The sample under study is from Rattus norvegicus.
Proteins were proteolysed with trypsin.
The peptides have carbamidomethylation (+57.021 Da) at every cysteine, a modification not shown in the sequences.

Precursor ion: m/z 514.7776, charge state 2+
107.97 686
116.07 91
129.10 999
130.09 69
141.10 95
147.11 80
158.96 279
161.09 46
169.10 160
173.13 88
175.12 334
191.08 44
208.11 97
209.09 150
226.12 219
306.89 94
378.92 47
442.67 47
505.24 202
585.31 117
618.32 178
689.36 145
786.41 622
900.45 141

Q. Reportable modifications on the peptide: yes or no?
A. Yes, deamidation on N9.

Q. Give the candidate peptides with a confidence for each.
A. KNPALGSAN(+0.98)R (90%)

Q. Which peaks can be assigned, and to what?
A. 175.12 [y1] | 505.24 [y5] | 618.32 [y6] | 689.36 [y7] | 786.41 [y8] | 900.45 [y9] | 226.12 [b2-NH3]

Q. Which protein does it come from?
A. Lactoperoxidase (Lpo, A0ABK0KX43), residues 203 to 212.